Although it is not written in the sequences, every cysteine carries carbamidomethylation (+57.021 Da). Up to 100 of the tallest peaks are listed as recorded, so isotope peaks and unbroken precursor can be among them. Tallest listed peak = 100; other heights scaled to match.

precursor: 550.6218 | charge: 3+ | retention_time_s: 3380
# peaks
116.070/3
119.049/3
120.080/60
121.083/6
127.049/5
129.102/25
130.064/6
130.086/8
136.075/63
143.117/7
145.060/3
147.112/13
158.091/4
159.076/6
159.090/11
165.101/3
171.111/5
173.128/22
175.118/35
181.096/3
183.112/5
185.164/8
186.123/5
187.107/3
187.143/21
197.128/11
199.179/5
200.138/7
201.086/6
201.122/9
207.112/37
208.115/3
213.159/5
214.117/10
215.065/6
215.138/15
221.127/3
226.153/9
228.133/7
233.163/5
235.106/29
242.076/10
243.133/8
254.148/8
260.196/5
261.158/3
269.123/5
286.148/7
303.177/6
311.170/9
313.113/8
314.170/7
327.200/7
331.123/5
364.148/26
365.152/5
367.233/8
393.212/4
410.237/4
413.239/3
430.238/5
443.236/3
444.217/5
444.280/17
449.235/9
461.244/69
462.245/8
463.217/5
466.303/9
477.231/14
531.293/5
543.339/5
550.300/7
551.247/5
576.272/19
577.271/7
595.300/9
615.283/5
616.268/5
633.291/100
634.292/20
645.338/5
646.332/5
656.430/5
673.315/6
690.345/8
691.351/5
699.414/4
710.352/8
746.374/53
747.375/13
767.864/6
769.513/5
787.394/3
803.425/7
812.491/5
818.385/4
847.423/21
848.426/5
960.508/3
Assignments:
imm Y: 136.075
int(LG-CO): 143.117
y1-NH3: 158.091
int(GT): 159.076
int(LG): 171.111
y1: 175.118
int(IV-CO): 185.164
int(VN-CO): 186.123
int(LT-CO): 187.143
int(LT-H2O): 197.128
int(NL-CO): 200.138
int(AE): 201.086
a2: 207.112
a2 isotope: 208.115
int(IV): 213.159
int(VN): 214.117
int(LT): 215.138
int(NL): 228.133
b2: 235.106
int(EI): 243.133
y2-NH3: 286.148
y2: 303.177
int(AEI): 314.170
int(IVN): 327.200
int(GDGT): 331.123
b3: 364.148
b3 isotope: 365.152
int(AEIV): 413.239
y4-H2O: 443.236
y4-NH3: 444.217
a4: 449.235
y4: 461.244
y4 isotope: 462.245
b4: 477.231
y5: 576.272
y5 isotope: 577.271
y6-H2O: 615.283
y6-NH3: 616.268
y6: 633.291
y6 isotope: 634.292
b6-NH3: 673.315
b6: 690.345
b6 isotope: 691.351
y7: 746.374
y7 isotope: 747.375
b7: 803.425
y8: 847.423
y8 isotope: 848.426
y9: 960.508
Shortlist:
  YAEIVNLTLGDGTQR (confident, 99%)
Modifications: none
Calculated mass: 1648.8420 Da
Precursor error: +0.9 ppm
Protein's organism: Phaeodactylum tricornutum
Neutral mass: 1648.844 Da

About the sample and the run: Organism: Phaeodactylum tricornutum. Recorded for this sample: material: cells. Protein cleavage by trypsin. Data were collected on Q Exactive Plus.